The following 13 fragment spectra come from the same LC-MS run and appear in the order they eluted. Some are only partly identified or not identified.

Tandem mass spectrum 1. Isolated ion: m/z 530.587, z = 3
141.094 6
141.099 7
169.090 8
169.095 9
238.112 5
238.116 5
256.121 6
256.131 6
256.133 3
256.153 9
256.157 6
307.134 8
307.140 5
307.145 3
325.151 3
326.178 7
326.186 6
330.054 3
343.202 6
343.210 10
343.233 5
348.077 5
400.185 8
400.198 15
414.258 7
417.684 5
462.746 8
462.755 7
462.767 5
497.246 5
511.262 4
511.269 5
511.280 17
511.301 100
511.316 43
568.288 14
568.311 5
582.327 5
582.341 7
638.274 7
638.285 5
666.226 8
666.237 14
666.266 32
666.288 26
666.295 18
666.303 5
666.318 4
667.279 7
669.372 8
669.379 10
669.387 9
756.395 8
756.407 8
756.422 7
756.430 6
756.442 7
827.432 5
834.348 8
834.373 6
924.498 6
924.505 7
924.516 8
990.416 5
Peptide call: no peptide assigned

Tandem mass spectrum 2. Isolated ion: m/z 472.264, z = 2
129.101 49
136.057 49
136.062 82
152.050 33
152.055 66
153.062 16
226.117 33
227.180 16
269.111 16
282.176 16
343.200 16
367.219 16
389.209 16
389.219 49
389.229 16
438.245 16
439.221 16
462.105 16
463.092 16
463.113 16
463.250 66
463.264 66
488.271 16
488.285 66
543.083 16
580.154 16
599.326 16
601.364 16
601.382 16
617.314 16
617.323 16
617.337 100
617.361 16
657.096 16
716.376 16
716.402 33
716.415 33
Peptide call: QVVEVGGQK
Assignment confidence: 0.85
Peaks accounted for: precursor-H2O++ = 463.26, y5+ = 488.29, y1-H2O+ = 129.10, y4+ = 389.22, y7+ = 716.40, b4-NH3+ = 439.22, y6-H2O+ = 599.33, y6+ = 617.32

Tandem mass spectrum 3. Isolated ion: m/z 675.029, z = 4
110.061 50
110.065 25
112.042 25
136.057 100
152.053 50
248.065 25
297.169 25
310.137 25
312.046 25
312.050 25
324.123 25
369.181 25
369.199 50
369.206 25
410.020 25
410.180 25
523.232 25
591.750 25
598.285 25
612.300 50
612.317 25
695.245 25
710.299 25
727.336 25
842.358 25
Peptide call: no peptide assigned

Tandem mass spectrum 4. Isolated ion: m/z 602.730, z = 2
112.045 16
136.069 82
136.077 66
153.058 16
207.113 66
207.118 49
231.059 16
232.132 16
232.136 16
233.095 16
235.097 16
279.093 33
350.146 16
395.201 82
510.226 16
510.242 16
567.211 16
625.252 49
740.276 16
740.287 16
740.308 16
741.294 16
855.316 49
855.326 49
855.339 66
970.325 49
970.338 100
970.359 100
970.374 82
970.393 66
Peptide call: no confident match

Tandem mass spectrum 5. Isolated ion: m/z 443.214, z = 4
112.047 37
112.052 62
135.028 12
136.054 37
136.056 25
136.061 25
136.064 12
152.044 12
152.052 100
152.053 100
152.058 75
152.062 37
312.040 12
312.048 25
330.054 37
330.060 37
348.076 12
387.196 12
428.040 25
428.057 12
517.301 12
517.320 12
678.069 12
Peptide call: unidentified

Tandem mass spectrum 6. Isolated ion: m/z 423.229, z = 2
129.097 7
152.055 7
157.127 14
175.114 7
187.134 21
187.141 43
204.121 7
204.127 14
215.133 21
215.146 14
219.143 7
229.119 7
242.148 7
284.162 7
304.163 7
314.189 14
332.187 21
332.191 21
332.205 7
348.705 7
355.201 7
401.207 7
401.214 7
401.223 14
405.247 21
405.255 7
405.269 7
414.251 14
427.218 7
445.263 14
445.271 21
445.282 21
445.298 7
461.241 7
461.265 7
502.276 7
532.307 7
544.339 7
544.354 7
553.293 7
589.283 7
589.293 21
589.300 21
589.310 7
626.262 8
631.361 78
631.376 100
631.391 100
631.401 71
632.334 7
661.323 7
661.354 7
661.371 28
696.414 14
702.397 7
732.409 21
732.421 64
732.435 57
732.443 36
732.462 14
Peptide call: no peptide assigned

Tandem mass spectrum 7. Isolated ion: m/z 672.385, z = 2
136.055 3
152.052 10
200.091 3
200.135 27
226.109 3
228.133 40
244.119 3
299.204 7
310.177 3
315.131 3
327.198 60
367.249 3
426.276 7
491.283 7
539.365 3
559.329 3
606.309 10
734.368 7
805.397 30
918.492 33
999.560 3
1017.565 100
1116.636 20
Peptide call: GAVVVRASGESRR
Assignment confidence: 0.45
Peaks accounted for: y9+ = 1017.57, b4+ = 327.20, b3+ = 228.13, y8+ = 918.49, y10+ = 1116.64, b5+ = 426.28, y9-H2O+ = 999.56

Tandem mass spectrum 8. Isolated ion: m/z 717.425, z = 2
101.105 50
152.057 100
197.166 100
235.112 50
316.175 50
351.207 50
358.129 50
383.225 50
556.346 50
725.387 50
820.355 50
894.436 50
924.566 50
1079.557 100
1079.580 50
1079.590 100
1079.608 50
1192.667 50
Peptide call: KILPANTSVYVTK
Assignment confidence: 0.65
Peaks accounted for: b9+ = 924.57, y10+ = 1079.58, y11+ = 1192.67

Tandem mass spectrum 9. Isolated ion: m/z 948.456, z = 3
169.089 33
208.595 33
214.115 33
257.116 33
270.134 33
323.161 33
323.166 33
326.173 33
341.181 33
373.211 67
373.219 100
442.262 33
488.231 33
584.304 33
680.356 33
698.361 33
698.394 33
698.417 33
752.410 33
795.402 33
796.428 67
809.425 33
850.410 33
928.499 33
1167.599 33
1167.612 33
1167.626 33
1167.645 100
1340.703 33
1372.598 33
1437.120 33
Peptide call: GKGGAAPAAAGDASGST[Phospho]PATPAATEPLDPEK
Assignment confidence: 0.25
Alternatives: GKGGAAPAAAGDASGSTPAT[Phospho]PAATEPLDPEK (confidence 0.20); GKGGAAPAAAGDASGS[Phospho]TPATPAATEPLDPEK (confidence 0.10); GKGGAAPAAAGDAS[Phospho]GSTPATPAATEPLDPEK (confidence 0.05)
Peaks accounted for, assuming the first: y3+ = 373.21, PLD internal = 326.17, y6-NH3++ = 341.18, y4+ = 488.23, y11++ = 584.30, y6-H2O+ = 680.36, b10+ = 752.41, b11+ = 809.43, y11+ = 1167.60

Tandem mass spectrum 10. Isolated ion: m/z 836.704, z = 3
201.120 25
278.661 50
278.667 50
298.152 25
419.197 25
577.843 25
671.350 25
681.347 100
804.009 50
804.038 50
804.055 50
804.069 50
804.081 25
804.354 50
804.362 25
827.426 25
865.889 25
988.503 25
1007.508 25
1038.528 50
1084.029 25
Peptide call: none found

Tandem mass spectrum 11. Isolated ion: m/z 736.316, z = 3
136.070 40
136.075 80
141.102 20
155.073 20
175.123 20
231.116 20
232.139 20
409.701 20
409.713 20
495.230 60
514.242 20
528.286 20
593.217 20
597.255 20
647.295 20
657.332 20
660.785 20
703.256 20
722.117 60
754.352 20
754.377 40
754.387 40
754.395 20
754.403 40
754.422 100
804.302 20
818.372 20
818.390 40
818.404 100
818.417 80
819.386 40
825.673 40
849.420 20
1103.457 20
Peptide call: unidentified

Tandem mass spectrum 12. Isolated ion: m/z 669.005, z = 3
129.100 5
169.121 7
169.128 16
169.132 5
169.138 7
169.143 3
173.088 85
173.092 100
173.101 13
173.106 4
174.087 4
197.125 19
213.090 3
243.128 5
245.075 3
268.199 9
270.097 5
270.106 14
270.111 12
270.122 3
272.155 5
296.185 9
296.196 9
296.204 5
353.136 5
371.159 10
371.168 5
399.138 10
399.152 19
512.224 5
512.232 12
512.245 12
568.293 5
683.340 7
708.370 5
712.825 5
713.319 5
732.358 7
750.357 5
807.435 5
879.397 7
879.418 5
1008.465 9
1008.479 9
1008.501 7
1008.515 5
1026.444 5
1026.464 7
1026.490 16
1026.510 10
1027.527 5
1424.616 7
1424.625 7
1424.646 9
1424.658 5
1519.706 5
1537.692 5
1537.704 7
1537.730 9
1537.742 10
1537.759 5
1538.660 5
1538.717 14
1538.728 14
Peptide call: not identified

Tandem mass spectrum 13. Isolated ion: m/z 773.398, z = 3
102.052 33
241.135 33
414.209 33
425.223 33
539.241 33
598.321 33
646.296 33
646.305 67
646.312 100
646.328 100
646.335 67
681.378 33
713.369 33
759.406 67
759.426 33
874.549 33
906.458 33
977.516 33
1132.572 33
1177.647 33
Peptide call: AQVEGIGIDEESLAFLGEVGER
Assignment confidence: 0.60
Peaks accounted for: y6+ = 646.31, y7+ = 759.41, b6+ = 598.32, y8+ = 906.46, y9+ = 977.52

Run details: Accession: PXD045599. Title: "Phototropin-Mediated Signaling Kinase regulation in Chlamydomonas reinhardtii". Taxonomy: Chlamydomonas reinhardtii. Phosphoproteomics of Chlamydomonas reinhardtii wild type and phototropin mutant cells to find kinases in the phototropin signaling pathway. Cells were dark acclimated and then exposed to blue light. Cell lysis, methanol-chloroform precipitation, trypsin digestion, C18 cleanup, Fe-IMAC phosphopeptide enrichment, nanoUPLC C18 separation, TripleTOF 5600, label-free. Cleaved with trypsin. Acquisition was done on TripleTOF 5600.